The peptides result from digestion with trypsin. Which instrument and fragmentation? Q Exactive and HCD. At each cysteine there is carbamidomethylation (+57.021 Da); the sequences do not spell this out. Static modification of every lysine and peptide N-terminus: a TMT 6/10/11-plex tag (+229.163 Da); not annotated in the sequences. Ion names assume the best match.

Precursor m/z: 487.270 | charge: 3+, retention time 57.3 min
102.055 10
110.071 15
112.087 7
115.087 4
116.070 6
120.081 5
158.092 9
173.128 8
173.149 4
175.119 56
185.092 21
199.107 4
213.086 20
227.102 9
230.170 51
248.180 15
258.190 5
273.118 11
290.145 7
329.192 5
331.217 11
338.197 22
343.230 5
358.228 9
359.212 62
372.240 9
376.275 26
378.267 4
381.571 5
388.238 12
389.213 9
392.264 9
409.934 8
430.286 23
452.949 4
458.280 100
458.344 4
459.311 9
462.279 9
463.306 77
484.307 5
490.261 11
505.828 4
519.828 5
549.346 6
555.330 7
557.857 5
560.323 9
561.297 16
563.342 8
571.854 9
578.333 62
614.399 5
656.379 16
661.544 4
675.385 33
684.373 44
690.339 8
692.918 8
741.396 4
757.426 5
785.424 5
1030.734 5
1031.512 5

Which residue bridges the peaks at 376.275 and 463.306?
The interval measures 87.031 and matches serine (S), residue mass 87.032.

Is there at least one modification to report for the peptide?
No, nothing to report.

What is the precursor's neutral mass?
The expression (m/z − 1.00728) × 3 evaluates to 1458.788 Da.

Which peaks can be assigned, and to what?
102.055 is imm E, 185.092 is internal-PD-CO, 199.107 is internal-TP, 213.086 is internal-PD, 227.102 is internal-PE, 230.170 is tag ion, 329.192 is y4-H2O^2, 331.217 is a1, 338.197 is y4^2, 359.212 is b1, 376.275 is y1, 430.286 is a2, 458.280 is b2, 463.306 is y2, 555.330 is b3, 560.323 is y3-H2O, 578.333 is y3, 656.379 is a4, 675.385 is y4, 684.373 is b4, 757.426 is a5, 785.424 is b5

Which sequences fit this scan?
EVPETPDSK [very strong]